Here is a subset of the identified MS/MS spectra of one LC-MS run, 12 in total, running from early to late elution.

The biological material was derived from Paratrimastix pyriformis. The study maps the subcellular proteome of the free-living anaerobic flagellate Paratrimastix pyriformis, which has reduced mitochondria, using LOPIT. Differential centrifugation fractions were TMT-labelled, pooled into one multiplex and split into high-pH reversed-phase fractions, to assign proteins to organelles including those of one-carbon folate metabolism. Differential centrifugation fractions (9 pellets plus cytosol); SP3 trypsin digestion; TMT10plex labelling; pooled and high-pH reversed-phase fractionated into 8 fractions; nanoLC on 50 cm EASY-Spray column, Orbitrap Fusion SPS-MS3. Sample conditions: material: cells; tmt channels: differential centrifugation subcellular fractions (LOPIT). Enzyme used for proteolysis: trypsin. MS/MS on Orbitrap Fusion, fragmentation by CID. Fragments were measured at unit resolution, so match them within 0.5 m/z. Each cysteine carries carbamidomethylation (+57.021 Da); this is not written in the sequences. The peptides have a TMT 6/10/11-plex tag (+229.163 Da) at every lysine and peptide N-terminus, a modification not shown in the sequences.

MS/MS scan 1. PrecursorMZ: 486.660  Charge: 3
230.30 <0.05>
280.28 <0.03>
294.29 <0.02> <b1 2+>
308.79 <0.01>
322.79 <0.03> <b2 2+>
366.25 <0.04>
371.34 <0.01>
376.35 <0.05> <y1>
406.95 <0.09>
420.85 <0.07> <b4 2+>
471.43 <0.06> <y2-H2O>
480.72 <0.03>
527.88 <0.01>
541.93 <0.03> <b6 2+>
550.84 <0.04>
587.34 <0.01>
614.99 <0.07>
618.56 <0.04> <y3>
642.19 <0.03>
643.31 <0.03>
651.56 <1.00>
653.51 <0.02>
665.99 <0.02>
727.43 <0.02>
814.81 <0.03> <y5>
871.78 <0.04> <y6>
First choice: KGPVEIK (confidence 0.90)
PTMs: only the fixed ones | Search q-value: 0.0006 | Neutral mass: 1456.958 Da

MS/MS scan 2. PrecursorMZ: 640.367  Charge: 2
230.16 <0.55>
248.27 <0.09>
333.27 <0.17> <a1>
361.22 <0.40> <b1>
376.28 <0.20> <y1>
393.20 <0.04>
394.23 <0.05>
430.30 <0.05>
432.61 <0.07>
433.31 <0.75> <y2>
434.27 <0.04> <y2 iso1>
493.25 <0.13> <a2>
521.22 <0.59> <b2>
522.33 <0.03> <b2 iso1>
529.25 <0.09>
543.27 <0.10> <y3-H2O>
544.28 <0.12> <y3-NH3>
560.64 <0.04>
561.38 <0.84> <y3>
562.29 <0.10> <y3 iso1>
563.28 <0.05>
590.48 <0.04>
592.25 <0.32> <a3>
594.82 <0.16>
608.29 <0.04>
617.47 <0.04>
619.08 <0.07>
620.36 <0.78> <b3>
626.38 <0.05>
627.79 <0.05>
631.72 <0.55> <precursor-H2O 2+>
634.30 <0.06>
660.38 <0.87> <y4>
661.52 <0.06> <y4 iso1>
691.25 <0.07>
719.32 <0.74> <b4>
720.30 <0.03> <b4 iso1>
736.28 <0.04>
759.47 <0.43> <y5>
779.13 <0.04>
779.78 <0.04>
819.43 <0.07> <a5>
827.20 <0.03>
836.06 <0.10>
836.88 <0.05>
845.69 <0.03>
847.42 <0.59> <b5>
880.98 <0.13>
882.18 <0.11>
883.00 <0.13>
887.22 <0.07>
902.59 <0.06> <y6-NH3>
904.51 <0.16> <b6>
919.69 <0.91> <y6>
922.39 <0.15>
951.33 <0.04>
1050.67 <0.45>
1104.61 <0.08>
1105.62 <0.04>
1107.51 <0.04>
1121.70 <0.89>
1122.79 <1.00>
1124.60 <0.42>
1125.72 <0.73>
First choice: MCVVQGK (confidence 0.99)
PTMs: only the fixed ones | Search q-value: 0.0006 | Neutral mass: 1278.719 Da

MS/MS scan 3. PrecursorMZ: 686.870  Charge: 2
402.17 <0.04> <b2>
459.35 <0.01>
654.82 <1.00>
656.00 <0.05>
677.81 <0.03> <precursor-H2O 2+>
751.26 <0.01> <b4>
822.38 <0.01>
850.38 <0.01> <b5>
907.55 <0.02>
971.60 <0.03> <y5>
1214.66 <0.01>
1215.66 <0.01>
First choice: GDYWVM[+15.9949]K (confidence 0.90)
PTMs: oxidation on M6 | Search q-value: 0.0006 | Neutral mass: 1371.725 Da

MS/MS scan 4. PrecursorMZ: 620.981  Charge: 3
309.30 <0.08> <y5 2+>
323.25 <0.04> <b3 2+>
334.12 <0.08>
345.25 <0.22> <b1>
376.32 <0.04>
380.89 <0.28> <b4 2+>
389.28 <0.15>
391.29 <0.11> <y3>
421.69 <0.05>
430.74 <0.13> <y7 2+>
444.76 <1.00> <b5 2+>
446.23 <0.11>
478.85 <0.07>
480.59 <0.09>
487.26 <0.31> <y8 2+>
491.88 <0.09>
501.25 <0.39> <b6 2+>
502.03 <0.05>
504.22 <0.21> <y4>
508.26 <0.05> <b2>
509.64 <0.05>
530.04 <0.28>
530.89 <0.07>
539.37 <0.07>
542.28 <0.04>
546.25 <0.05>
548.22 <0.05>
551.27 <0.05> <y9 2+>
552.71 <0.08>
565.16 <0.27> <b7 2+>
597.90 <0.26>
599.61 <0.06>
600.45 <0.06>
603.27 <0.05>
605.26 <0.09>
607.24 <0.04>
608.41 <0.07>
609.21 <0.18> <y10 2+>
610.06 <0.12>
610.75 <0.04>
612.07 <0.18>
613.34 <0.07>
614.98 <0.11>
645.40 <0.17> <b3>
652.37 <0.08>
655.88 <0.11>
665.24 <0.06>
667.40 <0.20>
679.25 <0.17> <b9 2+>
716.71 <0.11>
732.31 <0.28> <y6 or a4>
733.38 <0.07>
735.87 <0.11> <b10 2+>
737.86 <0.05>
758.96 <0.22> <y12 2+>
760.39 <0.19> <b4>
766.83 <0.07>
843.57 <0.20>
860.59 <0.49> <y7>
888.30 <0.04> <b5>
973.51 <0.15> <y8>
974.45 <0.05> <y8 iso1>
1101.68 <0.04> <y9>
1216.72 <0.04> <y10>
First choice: DYHDQIQDLITDR (confidence 0.99)
PTMs: only the fixed ones | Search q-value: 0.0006 | Neutral mass: 1859.921 Da

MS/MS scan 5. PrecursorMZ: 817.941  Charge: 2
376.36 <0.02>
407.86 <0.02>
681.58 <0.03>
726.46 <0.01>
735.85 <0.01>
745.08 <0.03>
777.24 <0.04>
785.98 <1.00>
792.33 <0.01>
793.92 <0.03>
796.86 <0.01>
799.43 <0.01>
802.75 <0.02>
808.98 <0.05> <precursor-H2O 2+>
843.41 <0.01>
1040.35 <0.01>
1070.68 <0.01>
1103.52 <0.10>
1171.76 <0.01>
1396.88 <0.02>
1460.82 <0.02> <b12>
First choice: SM[+15.9949]TNLAGQIAIDR (confidence 0.90)
PTMs: oxidation on M2 | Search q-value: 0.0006 | Neutral mass: 1633.867 Da

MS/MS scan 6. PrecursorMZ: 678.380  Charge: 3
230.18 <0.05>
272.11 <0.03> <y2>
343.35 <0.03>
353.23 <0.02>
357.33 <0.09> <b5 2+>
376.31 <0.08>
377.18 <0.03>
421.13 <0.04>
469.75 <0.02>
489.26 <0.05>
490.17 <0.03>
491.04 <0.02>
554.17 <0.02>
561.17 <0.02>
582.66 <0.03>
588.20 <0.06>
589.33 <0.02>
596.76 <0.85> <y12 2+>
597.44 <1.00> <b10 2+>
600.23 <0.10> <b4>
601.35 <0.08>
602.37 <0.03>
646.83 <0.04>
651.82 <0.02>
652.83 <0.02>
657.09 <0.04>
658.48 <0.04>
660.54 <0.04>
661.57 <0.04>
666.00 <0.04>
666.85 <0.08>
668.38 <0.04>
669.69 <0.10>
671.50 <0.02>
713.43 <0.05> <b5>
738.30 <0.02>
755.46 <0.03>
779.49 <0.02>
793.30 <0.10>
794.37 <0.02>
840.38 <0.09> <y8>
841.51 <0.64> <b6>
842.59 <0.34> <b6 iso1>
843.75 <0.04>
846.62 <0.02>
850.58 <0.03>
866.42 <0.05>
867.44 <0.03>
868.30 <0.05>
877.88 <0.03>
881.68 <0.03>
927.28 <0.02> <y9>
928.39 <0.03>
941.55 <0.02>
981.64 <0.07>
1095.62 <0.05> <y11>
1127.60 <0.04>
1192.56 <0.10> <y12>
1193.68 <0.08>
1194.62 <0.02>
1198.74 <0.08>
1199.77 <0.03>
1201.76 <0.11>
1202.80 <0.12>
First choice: IVSALQPPASPEEAAAPR (confidence 0.90)
PTMs: only the fixed ones | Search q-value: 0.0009 | Neutral mass: 2032.118 Da

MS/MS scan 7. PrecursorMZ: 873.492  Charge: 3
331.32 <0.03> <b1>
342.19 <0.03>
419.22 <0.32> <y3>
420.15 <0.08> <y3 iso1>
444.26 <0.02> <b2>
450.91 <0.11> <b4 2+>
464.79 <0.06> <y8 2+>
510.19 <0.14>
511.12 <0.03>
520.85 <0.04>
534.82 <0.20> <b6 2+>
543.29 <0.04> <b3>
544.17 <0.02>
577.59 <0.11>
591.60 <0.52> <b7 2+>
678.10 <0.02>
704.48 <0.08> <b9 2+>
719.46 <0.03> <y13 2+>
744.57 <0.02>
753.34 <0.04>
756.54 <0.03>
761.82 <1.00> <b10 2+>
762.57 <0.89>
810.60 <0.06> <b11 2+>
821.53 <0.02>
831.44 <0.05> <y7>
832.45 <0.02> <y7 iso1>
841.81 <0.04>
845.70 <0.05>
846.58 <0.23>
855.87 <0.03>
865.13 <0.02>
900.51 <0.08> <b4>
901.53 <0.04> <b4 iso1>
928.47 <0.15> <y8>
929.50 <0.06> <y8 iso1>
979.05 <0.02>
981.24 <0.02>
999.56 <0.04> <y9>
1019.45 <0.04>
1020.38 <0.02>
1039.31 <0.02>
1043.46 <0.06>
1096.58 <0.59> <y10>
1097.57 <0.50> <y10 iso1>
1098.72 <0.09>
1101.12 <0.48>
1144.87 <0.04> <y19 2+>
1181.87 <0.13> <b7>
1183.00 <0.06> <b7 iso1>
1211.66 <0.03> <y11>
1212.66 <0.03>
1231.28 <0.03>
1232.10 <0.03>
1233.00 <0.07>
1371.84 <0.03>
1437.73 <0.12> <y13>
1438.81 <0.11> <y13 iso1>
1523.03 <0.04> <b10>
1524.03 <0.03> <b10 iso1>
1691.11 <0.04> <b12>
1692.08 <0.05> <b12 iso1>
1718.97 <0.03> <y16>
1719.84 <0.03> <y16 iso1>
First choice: TLVKPALPEDPAPPAEDPFR (confidence 0.99)
PTMs: only the fixed ones | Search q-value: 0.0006 | Neutral mass: 2617.454 Da

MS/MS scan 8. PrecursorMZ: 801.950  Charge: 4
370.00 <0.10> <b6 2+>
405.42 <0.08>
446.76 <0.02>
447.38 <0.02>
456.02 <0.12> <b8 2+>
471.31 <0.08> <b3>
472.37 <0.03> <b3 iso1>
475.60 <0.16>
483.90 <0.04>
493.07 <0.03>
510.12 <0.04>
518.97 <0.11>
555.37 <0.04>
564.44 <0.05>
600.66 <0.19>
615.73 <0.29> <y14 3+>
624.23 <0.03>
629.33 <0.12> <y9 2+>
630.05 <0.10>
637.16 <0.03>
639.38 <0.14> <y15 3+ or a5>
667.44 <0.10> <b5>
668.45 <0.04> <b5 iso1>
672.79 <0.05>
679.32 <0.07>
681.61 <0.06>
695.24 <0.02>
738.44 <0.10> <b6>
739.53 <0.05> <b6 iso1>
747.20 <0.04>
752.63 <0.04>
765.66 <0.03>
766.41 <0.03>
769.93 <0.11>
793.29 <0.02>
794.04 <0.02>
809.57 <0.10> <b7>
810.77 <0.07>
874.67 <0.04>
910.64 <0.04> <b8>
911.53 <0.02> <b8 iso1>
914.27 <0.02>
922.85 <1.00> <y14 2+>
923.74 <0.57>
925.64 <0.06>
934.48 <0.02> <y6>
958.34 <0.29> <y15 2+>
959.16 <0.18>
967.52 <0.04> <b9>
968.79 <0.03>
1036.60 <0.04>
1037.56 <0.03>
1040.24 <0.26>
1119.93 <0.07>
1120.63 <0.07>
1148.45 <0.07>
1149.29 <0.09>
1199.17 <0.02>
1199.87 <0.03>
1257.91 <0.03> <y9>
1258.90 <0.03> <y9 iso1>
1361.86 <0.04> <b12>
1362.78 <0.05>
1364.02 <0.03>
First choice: GALPVAATGCYAPENFVPLLPAKPHR (confidence 0.99)
PTMs: only the fixed ones | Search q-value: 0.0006 | Neutral mass: 3203.771 Da

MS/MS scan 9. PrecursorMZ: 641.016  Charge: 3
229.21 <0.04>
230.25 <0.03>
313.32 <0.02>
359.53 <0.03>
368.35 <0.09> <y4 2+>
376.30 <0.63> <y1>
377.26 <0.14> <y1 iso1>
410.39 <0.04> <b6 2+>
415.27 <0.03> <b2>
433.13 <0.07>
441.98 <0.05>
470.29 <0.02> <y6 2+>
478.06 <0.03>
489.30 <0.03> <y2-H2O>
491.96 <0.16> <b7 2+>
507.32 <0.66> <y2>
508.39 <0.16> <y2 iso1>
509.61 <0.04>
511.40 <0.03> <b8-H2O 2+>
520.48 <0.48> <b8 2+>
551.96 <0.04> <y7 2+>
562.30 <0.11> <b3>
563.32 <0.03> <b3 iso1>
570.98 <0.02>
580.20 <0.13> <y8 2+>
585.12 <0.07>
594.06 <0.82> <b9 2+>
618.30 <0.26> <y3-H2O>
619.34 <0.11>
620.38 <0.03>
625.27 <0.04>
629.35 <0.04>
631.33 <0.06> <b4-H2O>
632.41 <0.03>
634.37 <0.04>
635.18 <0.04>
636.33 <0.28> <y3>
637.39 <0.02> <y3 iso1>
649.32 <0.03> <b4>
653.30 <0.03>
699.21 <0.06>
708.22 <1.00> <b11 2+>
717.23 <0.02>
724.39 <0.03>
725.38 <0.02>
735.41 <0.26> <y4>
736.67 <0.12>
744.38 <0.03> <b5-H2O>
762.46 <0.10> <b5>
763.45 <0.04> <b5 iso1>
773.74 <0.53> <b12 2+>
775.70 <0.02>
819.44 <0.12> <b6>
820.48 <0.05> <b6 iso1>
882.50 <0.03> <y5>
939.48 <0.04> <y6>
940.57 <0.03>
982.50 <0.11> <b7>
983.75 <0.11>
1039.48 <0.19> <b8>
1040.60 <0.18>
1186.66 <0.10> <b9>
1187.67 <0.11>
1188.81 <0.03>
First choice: GQFSLGYGFVEMK (confidence 0.99)
PTMs: only the fixed ones | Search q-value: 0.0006 | Neutral mass: 1920.026 Da

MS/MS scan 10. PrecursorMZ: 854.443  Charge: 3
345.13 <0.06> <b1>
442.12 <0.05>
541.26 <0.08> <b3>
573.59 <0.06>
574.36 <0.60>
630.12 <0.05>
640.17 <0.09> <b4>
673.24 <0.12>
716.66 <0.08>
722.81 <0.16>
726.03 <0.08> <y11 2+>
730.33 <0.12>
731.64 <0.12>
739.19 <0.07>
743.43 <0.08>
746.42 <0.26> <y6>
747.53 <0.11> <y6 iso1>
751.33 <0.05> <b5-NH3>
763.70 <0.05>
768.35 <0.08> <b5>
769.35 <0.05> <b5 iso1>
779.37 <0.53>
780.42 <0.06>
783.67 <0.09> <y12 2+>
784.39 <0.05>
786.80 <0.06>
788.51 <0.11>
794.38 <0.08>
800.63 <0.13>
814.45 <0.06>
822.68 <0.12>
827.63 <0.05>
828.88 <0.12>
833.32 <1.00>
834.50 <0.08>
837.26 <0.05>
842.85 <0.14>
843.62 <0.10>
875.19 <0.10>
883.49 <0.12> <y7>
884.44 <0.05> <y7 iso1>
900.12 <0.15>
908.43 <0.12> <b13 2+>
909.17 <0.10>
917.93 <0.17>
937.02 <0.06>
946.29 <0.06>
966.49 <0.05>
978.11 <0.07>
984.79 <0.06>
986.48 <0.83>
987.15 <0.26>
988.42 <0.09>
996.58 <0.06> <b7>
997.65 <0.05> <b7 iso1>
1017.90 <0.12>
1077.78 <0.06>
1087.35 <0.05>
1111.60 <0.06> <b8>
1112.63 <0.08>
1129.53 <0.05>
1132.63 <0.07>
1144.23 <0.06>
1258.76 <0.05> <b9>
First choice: DPVVQIDDFCLM[+15.9949]HPLFLTR (confidence 0.99)
PTMs: oxidation on M12 | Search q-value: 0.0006 | Neutral mass: 2560.307 Da

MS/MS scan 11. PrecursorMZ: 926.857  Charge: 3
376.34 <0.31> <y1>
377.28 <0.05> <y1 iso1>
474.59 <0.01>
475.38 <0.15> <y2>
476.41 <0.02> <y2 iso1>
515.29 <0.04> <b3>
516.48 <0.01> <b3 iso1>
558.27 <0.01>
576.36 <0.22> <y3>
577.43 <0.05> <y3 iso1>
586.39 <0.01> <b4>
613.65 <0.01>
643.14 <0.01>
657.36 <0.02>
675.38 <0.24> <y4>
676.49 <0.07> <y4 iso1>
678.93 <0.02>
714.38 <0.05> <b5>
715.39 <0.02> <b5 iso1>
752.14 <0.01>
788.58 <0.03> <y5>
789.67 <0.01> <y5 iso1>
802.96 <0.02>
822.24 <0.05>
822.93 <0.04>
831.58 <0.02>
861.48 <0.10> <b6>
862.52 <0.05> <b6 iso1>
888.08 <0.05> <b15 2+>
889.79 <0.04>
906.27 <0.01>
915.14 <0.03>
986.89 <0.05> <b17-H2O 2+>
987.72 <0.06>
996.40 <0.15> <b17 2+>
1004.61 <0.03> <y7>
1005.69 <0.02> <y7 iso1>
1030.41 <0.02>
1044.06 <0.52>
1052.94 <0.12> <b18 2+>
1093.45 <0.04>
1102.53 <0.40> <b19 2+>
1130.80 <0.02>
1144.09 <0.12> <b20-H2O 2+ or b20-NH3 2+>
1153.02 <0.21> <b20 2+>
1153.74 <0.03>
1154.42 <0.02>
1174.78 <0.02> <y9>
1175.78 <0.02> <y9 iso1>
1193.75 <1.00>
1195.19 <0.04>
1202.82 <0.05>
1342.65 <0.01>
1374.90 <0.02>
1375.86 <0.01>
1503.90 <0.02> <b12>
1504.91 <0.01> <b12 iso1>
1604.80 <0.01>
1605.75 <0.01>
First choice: TAIAQFPDTSLETGLDTLVTVK (confidence 0.99)
PTMs: only the fixed ones | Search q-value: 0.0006 | Neutral mass: 2777.549 Da

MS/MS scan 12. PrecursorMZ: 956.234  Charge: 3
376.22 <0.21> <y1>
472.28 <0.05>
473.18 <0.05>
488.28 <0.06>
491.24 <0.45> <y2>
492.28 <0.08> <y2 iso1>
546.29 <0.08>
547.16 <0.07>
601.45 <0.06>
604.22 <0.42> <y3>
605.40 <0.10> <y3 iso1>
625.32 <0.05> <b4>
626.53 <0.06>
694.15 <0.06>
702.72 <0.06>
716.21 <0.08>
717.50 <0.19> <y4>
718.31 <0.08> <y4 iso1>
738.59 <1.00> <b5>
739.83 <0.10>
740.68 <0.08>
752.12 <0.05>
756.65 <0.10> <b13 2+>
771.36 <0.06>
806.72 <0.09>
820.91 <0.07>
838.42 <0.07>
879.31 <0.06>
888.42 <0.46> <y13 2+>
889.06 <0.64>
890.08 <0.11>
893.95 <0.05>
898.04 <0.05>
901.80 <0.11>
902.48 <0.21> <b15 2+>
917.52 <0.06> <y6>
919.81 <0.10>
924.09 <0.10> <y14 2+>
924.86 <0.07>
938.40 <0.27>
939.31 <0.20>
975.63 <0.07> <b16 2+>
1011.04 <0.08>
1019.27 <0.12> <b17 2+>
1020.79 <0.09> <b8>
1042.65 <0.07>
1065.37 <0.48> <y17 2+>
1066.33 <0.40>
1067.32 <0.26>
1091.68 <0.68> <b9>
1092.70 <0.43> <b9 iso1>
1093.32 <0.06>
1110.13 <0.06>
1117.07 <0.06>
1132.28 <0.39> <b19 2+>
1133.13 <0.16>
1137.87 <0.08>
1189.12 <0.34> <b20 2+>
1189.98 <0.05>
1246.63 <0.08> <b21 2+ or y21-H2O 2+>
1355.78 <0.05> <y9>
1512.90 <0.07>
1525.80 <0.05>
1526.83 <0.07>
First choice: QAPVIPGQAPPLIQYFSLLLDK (confidence 0.99)
PTMs: only the fixed ones | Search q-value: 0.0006 | Neutral mass: 2865.680 Da